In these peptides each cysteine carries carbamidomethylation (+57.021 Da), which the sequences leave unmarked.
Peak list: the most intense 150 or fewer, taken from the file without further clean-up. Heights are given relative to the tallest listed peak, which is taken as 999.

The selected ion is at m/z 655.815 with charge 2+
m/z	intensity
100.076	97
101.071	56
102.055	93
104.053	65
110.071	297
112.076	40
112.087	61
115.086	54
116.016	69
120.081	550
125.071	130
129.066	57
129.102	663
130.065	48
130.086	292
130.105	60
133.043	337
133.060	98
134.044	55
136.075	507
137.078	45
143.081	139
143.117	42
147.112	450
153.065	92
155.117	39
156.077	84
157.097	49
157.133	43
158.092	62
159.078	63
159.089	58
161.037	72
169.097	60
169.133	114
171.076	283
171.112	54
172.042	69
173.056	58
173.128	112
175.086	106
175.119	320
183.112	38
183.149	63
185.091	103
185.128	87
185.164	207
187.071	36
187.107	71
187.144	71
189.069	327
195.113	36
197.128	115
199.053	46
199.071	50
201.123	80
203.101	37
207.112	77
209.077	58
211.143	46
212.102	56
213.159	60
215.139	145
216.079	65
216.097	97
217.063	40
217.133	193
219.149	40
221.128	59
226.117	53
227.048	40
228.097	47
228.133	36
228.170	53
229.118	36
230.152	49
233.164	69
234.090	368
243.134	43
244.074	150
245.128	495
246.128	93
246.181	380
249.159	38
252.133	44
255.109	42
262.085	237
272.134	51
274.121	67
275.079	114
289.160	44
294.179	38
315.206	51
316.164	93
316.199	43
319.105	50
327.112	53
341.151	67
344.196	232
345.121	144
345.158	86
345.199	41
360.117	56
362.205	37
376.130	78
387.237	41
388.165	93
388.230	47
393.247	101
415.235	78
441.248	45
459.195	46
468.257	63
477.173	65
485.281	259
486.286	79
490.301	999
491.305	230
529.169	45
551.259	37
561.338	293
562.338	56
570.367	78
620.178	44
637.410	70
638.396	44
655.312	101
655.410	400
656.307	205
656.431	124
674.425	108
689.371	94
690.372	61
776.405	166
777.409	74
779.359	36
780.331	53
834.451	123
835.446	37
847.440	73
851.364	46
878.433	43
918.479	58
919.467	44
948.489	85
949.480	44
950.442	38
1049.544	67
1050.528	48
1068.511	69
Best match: CTTNCLAPFVK
Confidence in the match: 0.99
PTMs: only the fixed ones
Formula: C56H91N15O17S2
Share of listed intensity explained: 39%
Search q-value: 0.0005
Termini: one end was not made by the enzyme
Residues the ladder does not order: C1-T2
Identified fragments:
| m/z | ion |
|---|---|
| 120.081 | immonium F |
| 129.102 | y1-H2O |
| 130.086 | y1-NH3 |
| 130.105 | y1-H2O iso1 |
| 133.043 | a1 |
| 134.044 | a1 iso1 |
| 147.112 | y1 |
| 228.170 | y2-H2O |
| 234.090 | a2 |
| 244.074 | b2-H2O |
| 246.181 | y2 |
| 262.085 | b2 |
| 316.164 | int(APF) |
| 344.196 | int(PFV) |
| 345.121 | b3-H2O |
| 345.158 | int(CLA) |
| 345.199 | int(PFV) iso1 |
| 376.130 | int(TNC) |
| 388.165 | int(NCL) |
| 393.247 | y3 |
| 415.235 | int(APFV) |
| 477.173 | b4 |
| 490.301 | y4 |
| 491.305 | y4 iso1 |
| 561.338 | y5 |
| 562.338 | y5 iso1 |
| 620.178 | b5-NH3 |
| 674.425 | y6 |
| 834.451 | y7 |
| 835.446 | y7 iso1 |
| 948.489 | y8 |
| 1049.544 | y9 |

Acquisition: The sample was obtained from Arabidopsis thaliana. Sample conditions: genotype: FER-GFP transgenic; treatment: FER-GFP pull-down. Protease: trypsin. For these measurements the instrument was Q Exactive Plus and fragmentation was done by HCD.